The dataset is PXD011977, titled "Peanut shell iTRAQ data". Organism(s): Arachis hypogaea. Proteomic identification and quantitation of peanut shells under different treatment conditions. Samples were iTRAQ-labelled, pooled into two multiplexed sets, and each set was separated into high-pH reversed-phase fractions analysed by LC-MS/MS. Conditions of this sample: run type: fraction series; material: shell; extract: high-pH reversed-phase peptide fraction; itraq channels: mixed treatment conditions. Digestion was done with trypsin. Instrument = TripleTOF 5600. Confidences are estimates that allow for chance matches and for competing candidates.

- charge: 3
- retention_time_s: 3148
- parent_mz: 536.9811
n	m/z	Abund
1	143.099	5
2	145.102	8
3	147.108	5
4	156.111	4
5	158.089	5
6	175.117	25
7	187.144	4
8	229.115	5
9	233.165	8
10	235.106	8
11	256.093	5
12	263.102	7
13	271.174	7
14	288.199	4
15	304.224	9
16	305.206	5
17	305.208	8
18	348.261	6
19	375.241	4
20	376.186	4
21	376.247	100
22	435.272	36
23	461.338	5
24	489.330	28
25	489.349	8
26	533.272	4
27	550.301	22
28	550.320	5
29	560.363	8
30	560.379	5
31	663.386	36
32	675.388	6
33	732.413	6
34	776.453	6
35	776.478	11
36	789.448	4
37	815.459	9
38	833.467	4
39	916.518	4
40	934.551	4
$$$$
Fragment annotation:
158.089	y(1)-17
175.117	y(1)
229.115	internal LD
235.106	internal DF-28
263.102	internal DF
271.174	y(2)-17
288.199	y(2)
305.208	cleaved tag
348.261	a(1)
376.186	internal LDF
376.247	b(1)
435.272	y(3)
461.338	a(2)
489.330	b(2)
533.272	y(4)-17
550.301	y(4)
560.363	b(3)
663.386	y(5)
675.388	b(4)
732.413	b(5)
776.478	y(6)
815.459	b(6)-18
833.467	b(6)
916.518	y(8)-18
934.551	y(8)
Peptide: [iTRAQ8plex]-AIADGTLLDFLR
Conf.: 0.99
Competing matches: none
Formula: C66[13C]7H121N18[15N]O21 | Monoisotopic mass: 1607.9190 Da | Mass error: +1.6 ppm | Bond coverage: 11 of 11 | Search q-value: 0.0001 | Observed mass: 1607.921 Da